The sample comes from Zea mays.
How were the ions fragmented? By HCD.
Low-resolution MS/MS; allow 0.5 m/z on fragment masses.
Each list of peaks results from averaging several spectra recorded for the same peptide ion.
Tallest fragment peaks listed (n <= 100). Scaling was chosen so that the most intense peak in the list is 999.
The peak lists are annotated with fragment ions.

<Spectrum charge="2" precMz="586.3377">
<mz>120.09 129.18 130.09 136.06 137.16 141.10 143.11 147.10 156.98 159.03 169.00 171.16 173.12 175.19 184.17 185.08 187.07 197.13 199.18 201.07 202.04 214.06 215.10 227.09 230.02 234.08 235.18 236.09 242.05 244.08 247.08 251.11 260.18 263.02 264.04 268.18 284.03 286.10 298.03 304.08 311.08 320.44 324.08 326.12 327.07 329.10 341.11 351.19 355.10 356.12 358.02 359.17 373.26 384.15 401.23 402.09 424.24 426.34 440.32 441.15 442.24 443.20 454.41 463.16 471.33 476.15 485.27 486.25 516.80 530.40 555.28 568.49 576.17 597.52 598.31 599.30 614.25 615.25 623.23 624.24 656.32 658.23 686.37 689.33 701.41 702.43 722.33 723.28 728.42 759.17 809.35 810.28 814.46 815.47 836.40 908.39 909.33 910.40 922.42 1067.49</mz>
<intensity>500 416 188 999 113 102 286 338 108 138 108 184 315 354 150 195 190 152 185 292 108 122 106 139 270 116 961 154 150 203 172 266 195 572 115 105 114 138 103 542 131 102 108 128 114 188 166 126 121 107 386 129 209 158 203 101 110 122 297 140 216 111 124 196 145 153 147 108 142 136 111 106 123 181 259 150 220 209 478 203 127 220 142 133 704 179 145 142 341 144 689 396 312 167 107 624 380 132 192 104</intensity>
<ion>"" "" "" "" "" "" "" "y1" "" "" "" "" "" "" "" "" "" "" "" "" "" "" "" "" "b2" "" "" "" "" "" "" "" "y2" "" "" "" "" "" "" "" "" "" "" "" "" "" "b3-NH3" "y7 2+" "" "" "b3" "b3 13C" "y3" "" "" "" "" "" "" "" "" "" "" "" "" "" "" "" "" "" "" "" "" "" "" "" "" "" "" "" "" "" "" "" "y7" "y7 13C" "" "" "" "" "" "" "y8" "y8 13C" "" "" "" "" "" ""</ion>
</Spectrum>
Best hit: NDQLSGAILIK - near certain
Molecular formula: C51H90N14O17 | Intensity explained: 14% | Cleavages seen: 6 of 10 | Order taken from the database: N1-D2, S5-I8